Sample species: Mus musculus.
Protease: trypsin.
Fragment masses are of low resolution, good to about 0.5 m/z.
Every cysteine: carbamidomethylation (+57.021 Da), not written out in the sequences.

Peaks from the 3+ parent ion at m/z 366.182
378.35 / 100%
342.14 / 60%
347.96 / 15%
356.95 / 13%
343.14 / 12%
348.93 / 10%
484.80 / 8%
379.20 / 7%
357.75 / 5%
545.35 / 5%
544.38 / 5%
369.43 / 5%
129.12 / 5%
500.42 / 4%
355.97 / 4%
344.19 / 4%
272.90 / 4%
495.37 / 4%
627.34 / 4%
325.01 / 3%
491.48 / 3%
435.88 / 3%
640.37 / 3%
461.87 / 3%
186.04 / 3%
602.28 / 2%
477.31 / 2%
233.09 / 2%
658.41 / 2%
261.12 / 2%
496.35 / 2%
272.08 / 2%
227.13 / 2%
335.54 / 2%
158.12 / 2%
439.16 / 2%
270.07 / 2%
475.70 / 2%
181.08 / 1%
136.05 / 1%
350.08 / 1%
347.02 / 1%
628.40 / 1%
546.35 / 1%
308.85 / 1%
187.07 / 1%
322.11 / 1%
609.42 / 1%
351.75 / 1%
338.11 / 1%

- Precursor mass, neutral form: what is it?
  1095.524 Da, the result of (m/z minus 1.00728) times 3.

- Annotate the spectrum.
  y4 495.37, y5 658.41, y6(2+) 378.35, y7(2+) 435.88, y8(2+) 500.42, b3 342.14, b5 602.28, y1-H2O 129.12, b6-H2O(2+) 356.95

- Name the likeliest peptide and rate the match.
    PEDPYKGYK | 99%

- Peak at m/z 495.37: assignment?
  The annotation at m/z 495.37 is y4, which stands for the last 4 residues (KGYK), charge 1+.